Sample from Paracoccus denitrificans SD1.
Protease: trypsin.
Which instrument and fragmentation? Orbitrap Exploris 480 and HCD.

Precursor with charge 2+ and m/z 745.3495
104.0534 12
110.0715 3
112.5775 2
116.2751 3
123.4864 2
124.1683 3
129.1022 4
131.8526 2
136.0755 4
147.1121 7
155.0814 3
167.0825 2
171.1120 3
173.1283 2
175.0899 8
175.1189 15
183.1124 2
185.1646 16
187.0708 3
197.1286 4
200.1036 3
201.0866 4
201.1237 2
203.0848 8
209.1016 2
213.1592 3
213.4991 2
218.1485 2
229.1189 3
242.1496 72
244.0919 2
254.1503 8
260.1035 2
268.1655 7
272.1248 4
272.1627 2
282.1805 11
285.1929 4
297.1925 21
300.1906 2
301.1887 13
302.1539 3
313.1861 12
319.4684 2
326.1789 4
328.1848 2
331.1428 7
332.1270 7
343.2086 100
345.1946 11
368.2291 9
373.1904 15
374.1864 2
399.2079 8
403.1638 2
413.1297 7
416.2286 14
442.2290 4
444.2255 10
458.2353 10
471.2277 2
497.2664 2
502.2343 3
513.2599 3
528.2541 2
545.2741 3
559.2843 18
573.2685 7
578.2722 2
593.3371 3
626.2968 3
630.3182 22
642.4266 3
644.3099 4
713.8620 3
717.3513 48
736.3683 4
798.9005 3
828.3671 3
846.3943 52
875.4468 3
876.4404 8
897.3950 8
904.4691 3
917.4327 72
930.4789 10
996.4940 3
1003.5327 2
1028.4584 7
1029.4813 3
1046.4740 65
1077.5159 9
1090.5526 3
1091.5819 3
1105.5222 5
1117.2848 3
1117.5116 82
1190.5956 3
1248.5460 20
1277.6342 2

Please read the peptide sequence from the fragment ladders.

Precursor m/z = 745.3495, charge = 2+, neutral mass = 1488.684 Da.

The y ions, taken from the C-terminus, build up from water plus a proton (19.018):
y1 175.1189: +156.1011 = R
y3 343.2086: +168.0897 = perhaps A + P (order unknown)
y4 458.2353: +115.0267 = D
y5 559.2843: +101.0490 = T
y6 630.3182: +71.0339 = A
y7 717.3513: +87.0331 = S
y8 846.3943: +129.0430 = E
y9 917.4327: +71.0384 = A
y10 1046.4740: +129.0413 = E
y11 1117.5116: +71.0376 = A
y12 1248.5460: +131.0344 = M
Spacing between the final y ion and MH+: 241.15 = perhaps L/I + Q (order unknown)

b ions, from the N-terminus, starting at a proton (1.007):
b 242.1496: +241.1423 = perhaps L/I + Q (order unknown)
b 373.1904: +131.0408 = M
b 444.2255: +71.0351 = A
b 573.2685: +129.0430 = E
b 644.3099: +71.0414 = A

Sequence with mass gaps: {241.1423}MAEAESATD{168.0897}R.

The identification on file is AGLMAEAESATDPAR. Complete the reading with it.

AGL accounts for the 241.1423 gap (calc. 241.143).
PA accounts for the 168.0897 gap (calc. 168.090).
The whole peptide comes to 1488.688 Da, against 1488.684 measured.

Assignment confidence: confident
Peak identities:
104.0534: imm(M)
171.1120: GL internal
175.0899: MA-28 internal
175.1189: y1
201.0866: AE internal
203.0848: MA internal
242.1496: b3
272.1248: AEA internal
302.1539: GLM internal
326.1789: y3-17
332.1270: MAE internal
343.2086: y3
345.1946: a4
373.1904: b4
403.1638: MAEA internal
444.2255: b5
458.2353: y4
545.2741: a6
559.2843: y5
573.2685: b6
626.2968: b7-18
630.3182: y6
644.3099: b7
717.3513: y7
846.3943: y8
917.4327: y9
1028.4584: y10-18
1046.4740: y10
1117.5116: y11
1248.5460: y12